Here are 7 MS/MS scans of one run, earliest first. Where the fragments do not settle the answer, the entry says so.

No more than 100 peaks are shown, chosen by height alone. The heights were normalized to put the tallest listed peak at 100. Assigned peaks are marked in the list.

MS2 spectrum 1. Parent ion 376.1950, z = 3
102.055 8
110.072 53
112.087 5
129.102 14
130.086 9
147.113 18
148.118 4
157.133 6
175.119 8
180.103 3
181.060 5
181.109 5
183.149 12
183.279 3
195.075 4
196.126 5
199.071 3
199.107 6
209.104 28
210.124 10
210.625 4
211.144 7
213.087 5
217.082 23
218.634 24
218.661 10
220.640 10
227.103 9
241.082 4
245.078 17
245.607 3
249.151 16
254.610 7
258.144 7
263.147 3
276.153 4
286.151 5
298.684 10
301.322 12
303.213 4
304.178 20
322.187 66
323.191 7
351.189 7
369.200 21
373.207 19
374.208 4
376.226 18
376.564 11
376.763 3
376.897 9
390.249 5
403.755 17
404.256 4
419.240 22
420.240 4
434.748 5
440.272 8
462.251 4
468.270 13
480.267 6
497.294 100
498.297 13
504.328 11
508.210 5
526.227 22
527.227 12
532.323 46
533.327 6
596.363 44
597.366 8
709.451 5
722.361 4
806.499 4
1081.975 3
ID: none found
Seems to contain ions of: HALPLVGHRK (3+), giving 147.113 [y1], 209.104 [b2], 303.213 [y2], 322.187 [b3], 419.240 [b4], 440.272 [y3], 497.294 [y4], 532.323 [b5], 596.363 [y5], 709.451 [y6], 806.499 [y7]

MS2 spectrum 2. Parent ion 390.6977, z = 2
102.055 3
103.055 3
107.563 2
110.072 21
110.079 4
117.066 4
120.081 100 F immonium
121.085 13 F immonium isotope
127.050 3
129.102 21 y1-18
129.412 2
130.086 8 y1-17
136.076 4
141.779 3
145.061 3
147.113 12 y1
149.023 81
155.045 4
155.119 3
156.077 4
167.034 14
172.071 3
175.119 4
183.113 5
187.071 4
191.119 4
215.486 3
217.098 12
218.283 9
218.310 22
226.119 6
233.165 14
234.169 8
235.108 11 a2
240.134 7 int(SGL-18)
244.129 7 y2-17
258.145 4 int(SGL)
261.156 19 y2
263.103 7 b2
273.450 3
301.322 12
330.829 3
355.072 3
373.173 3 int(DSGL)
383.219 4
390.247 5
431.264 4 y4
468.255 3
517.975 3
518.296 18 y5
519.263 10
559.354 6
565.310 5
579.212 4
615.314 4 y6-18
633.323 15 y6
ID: FDSGLNK, 0.85

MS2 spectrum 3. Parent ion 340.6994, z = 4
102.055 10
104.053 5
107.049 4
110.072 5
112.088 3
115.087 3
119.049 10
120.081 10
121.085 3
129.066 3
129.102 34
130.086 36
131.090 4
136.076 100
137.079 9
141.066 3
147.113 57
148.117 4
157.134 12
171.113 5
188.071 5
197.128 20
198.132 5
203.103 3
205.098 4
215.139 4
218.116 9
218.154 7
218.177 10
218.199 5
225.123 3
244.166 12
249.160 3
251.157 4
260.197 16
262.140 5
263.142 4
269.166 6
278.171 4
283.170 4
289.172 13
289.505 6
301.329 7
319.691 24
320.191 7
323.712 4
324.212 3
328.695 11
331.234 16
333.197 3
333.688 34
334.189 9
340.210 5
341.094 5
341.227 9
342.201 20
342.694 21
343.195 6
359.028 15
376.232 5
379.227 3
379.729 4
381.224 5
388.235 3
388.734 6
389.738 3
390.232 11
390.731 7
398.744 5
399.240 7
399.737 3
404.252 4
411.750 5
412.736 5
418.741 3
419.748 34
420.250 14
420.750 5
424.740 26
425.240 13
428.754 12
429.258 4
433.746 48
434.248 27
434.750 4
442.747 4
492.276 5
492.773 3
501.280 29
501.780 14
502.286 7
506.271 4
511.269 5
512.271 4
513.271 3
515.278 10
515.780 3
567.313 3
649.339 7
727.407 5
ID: unassigned

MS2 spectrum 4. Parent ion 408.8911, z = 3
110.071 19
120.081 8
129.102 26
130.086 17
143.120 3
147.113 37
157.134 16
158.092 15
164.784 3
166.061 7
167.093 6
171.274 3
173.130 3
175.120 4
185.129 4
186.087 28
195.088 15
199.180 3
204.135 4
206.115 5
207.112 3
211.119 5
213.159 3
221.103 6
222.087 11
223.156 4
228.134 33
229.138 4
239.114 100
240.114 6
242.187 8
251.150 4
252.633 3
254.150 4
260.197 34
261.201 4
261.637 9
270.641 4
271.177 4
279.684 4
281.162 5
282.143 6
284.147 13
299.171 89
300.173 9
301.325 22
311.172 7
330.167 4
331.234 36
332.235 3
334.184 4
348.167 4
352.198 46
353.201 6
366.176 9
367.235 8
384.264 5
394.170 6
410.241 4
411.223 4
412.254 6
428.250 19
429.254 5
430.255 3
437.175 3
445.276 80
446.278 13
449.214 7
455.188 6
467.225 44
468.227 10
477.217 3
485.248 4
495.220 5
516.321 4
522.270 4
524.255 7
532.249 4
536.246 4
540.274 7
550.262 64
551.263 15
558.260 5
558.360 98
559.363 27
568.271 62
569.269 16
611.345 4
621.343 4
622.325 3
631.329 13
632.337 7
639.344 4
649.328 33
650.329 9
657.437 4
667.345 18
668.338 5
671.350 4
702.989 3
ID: unidentified
Seems to contain ions of: THIDTVINALK (3+), giving 147.113 [y1], 239.114 [b2], 260.197 [y2], 331.234 [y3], 352.198 [b3], 445.276 [y4], 467.225 [b4], 558.360 [y5], 568.271 [b5], 667.345 [b6]

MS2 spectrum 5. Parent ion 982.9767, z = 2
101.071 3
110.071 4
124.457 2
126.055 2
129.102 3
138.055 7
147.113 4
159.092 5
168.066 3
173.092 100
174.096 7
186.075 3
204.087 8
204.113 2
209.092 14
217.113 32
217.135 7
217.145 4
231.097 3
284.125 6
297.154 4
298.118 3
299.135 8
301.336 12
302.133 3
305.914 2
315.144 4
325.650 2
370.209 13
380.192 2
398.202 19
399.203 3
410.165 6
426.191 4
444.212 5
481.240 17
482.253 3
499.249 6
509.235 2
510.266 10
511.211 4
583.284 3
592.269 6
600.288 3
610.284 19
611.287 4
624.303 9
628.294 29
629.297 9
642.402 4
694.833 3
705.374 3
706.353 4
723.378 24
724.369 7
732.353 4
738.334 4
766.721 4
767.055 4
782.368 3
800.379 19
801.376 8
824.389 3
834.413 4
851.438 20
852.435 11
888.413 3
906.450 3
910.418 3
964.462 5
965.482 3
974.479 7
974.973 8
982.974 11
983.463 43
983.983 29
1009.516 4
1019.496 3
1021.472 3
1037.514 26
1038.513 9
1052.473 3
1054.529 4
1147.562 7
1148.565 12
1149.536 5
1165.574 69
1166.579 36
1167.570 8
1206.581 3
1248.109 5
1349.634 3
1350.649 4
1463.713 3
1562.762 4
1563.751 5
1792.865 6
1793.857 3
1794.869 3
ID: no reliable match

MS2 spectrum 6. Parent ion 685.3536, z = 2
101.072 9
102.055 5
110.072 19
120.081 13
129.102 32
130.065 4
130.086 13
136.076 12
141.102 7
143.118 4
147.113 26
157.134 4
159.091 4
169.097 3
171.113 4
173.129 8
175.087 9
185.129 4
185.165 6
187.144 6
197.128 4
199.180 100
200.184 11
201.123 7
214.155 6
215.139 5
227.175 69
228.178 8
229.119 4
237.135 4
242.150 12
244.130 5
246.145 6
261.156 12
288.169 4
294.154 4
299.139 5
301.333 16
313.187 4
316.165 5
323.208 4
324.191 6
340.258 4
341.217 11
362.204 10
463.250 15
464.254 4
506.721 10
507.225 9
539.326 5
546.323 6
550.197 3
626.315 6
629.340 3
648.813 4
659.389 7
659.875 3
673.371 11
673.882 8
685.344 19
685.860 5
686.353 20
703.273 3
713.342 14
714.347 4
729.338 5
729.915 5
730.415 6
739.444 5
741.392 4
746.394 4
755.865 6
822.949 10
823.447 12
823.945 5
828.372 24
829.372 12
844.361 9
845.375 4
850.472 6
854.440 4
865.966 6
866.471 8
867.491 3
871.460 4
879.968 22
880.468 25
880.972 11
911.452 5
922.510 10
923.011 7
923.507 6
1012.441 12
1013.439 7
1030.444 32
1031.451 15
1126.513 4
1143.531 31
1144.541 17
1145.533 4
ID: no confident match

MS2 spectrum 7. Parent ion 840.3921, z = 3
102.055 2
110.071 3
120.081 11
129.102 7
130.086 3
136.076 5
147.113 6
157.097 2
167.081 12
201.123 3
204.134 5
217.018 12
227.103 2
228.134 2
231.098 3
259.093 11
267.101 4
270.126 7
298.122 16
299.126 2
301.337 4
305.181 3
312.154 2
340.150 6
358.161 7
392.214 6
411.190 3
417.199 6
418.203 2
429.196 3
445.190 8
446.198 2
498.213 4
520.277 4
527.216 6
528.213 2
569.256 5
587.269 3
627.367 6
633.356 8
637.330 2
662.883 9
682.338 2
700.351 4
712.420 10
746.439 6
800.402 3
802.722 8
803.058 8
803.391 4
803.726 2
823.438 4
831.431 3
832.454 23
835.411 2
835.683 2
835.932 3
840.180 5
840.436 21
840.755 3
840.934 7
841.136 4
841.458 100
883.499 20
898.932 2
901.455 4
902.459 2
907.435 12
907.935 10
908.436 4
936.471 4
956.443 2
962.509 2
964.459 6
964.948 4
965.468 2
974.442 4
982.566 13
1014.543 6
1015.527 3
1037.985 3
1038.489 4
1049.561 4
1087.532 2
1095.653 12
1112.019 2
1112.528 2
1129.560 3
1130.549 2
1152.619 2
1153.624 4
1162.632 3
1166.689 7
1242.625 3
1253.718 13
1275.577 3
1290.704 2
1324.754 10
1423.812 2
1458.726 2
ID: unassigned

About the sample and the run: This sample is of Mus musculus origin. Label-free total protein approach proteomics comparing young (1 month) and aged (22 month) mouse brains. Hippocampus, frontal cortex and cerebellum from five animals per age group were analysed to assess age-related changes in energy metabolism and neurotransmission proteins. Sample details: strain: C57BL/10J; extract: SDS lysate, MED FASP LysC and trypsin digest. The peptides come from proteins digested with trypsin. Instrument: Q Exactive HF; fragmentation: HCD.